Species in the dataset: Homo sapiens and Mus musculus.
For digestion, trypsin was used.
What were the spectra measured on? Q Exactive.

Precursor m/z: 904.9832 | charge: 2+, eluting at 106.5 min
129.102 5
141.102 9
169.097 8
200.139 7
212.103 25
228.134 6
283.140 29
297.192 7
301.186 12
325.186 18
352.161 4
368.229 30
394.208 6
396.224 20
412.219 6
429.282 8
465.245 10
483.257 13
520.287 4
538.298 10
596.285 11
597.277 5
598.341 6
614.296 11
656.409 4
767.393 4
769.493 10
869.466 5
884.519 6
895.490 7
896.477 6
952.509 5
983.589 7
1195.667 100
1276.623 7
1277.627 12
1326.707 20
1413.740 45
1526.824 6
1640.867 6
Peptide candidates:
1. APNISMPDVDLNLKGPK (prob. 99%)
Chemical formula: C79H133N21O25S
Theoretical neutral mass: 1807.9502 Da
Precursor error: +0.9 ppm
Protein match: Neuroblast differentiation-associated protein AHNAK (AHNAK, Q09666)
Species: Homo sapiens
Stretches of unproven order: P7-D8, N12-L13, G15-K17
Fragment matches: 129.102 is y1-H2O+; 141.102 is a2+; 169.097 is b2+; 200.139 is int. NI-CO; 212.103 is int. PN; 228.134 is int. NI; 283.140 is b3+; 301.186 is y3+; 325.186 is int. PNI; 368.229 is a4+; 396.224 is b4+; 412.219 is int. PNIS; 429.282 is y4+; 465.245 is b5-H2O+; 483.257 is b5+; 596.285 is b6-H2O+; 598.341 is y11++; 614.296 is b6+; 656.409 is y6+; 769.493 is y7+; 869.466 is y16++; 884.519 is y8+; 896.477 is precursor-NH3++; 983.589 is y9+; 1195.667 is y11+; 1326.707 is y12+; 1413.740 is y13+; 1526.824 is y14+; 1640.867 is y15+